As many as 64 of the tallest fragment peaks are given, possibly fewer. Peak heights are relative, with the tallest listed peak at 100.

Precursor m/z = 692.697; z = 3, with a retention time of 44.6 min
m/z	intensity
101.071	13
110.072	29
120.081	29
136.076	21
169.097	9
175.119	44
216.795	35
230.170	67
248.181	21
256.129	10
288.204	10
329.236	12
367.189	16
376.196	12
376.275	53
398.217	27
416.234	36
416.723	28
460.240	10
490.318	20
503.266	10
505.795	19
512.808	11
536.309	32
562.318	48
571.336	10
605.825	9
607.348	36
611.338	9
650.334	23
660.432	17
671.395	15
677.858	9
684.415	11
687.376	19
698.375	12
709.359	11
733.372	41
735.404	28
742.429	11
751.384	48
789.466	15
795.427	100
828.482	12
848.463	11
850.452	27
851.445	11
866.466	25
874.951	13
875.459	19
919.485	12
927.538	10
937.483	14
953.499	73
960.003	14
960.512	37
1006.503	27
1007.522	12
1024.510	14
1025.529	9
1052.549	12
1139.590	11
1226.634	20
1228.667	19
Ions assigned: 175.119 [y1], 611.338 [y4], 698.375 [y5], 795.427 [y6], 398.217 [y6^2+], 866.466 [y7], 953.499 [y8], 1139.590 [y10], 1226.634 [y11], 416.234 [b2], 503.266 [b3], 650.334 [b4], 751.384 [b5], 850.452 [b6], 937.483 [b7], 1024.510 [b8], 848.463 [y7-18], 733.372 [b5-18], 919.485 [b7-18], 1006.503 [b8-18], 169.097 [int. AP], 256.129 [int. SAP], 110.072 [immonium H], 120.081 [immonium F], 230.170 [tag ion]
Shortlist:
- (tmt)-AN(deam)SFTVSSVSAPSWLHR (0.98)
Modified residues: a TMT 6/10/11-plex tag on the N-terminus and deamidation on N2 | Theoretical neutral mass: 2075.0639 Da | Matched intensity: 50% | Protein match: Vigilin (Hdlbp, Q9Z1A6) | Protein positions: 361-377 | Protein's organism: Rattus norvegicus | Precursor neutral mass: 2075.069 Da | Order not fixed by the main ion series: A1-N2, W14-H16

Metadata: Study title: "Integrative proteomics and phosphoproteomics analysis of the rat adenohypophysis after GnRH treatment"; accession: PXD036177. Organism(s): Rattus norvegicus. Sample details: material: adenohypophysis; multiplexed conditions: negative control and GnRH (gonadorelin) treated. Protease used: trypsin. Run on Q Exactive HF, fragmented with HCD.